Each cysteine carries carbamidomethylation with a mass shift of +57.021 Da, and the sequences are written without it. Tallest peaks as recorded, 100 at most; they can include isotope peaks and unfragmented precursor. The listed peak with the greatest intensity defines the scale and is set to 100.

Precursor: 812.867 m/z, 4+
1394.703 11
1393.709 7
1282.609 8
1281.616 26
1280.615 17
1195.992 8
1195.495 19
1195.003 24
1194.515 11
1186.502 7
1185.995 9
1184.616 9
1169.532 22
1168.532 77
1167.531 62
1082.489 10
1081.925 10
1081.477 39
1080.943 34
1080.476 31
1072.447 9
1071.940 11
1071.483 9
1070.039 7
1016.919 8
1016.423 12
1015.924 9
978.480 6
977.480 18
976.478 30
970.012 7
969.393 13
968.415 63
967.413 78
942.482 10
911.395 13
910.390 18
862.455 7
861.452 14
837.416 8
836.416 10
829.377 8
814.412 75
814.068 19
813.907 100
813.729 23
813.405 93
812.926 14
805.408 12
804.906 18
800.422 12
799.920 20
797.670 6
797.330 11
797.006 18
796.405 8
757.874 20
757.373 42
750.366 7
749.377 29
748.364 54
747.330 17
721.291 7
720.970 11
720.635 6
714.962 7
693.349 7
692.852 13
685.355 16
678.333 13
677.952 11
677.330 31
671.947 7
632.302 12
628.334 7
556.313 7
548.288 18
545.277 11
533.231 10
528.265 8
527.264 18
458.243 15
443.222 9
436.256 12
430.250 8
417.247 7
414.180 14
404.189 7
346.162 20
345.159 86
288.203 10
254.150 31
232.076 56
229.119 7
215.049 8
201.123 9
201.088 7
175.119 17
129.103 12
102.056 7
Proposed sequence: EAGHGSDKEDISRDTEGMDEIDLAEMELR (high, 90%)
Modifications: none
Chemical formula: C130H210N38O55S2
Calculated mass: 3247.4245 Da
Backbone bonds with an ion: 11 of 28
Protein's organism: Mus musculus
Matched peaks: 102.056 -> a1; 175.119 -> y1; 201.088 -> b2; 288.203 -> y2; 417.247 -> y3; 545.277 -> y9++; 548.288 -> y4; 677.330 -> y5; 678.333 -> y5 iso1; 720.635 -> b20+++; 720.970 -> b20+++ iso1; 748.364 -> y6; 861.452 -> y7; 862.455 -> y7 iso1; 976.478 -> y8; 977.480 -> y8 iso1; 978.480 -> y8 iso2; 1015.924 -> b19++; 1016.423 -> b19++ iso1; 1016.919 -> b19++ iso2; 1071.940 -> b20-NH3++; 1072.447 -> b20-NH3++ iso1; 1185.995 -> b22-NH3++; 1186.502 -> b22-NH3++ iso1; 1194.515 -> b22++
Probably co-isolated: ACLISLGYDVENDR, charge 2, m/z 812.89; its peaks: 232.076 -> b2; 345.159 -> b3; 404.189 -> y3; 458.243 -> b4; 533.231 -> y4; 632.302 -> y5; 747.330 -> y6; 910.390 -> y7; 967.413 -> y8; 1167.531 -> y10; 1280.615 -> y11

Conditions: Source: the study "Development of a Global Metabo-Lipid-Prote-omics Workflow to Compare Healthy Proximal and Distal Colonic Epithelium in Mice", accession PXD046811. organism=Mus musculus. Recorded for this sample: genotype: wild type; health: healthy. For digestion, trypsin was used. Spectra from Q Exactive HF-X, fragmentation method HCD.